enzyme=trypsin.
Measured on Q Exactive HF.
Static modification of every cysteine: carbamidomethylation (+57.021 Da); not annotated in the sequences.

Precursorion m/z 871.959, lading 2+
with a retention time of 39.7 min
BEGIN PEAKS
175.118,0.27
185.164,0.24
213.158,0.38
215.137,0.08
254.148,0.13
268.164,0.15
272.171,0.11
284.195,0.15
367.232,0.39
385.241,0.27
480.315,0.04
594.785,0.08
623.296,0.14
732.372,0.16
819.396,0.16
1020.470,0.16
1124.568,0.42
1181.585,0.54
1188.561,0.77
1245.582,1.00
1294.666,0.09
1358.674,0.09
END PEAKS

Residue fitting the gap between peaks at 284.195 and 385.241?
Spacing 101.046 -> threonine (T), residue mass 101.048.

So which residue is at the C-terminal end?
That is arginine (R).

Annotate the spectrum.
mz,ion
175.12,y1
732.37,y6
819.40,y7
1020.47,y9
1188.56,y11
594.79,y11++
1245.58,y12
623.30,y12++
1358.67,y13
213.16,b2
284.20,b3
385.24,b4
1124.57,y11-CH4SO
1181.59,y12-CH4SO
1294.67,y13-CH4SO
367.23,b4-H2O
480.32,b5-H2O
185.16,a2
215.14,int TL
268.16,int LGP

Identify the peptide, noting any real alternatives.
  IVATLGPASNSPEM[Oxidation]LAR, probability 0.99

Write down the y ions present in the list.
y1, y6, y7, y9, y11, y12 and y13.

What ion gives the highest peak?
Identity of m/z 1245.582: y12 - the last 12 residues (GPASNSPEMLAR), charge 1+.

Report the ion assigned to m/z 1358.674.
The peak at m/z 1358.674 comes from y13, that is, the last 13 residues (LGPASNSPEMLAR), charge 1+.

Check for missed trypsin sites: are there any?
It has none.